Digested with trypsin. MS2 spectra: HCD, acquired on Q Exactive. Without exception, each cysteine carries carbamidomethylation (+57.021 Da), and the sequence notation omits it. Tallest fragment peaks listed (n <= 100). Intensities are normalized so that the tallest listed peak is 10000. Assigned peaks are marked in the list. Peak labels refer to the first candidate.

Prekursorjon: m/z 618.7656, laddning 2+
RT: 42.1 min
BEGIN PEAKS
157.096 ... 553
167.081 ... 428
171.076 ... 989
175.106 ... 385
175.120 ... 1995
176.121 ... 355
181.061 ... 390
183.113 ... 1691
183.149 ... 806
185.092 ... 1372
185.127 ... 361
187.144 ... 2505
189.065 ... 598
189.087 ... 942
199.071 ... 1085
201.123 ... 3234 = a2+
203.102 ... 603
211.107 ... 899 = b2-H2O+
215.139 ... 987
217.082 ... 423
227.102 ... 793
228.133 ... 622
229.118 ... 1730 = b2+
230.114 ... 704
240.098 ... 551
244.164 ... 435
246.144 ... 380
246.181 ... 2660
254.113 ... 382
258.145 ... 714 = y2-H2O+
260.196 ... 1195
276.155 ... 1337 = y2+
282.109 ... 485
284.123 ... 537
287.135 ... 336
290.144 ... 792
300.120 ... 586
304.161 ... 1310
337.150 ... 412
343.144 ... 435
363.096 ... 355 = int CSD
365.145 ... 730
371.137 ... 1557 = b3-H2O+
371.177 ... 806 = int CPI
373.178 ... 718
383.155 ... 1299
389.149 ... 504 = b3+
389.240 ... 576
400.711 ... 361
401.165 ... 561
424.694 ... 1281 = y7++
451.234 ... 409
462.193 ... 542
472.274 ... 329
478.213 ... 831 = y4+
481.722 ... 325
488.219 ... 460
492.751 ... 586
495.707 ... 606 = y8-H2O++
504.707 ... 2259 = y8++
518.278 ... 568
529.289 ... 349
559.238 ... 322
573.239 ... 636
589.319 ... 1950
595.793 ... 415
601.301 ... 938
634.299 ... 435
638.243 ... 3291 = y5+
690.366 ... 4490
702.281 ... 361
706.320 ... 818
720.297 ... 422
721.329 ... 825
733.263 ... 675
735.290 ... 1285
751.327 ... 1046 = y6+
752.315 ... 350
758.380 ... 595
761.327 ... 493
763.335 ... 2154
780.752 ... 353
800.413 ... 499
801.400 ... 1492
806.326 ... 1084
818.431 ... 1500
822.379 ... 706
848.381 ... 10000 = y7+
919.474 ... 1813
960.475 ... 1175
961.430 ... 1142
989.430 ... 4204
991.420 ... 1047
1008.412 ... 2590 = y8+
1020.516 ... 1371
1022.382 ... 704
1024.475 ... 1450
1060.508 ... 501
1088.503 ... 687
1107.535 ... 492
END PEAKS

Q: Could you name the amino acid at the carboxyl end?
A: K, lysine.

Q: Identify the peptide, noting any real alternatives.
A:
#1 EVCPICSDEK, almost certain, 99%
Probably co-isolated: ESTTQTAEELK, 2+, precursor 618.80. Ions: b2+ 217.082, y2+ 260.196, y3+ 389.240, y4+ 518.278, y5+ 589.319, y6+ 690.366, y8+ 919.474, y9+ 1020.516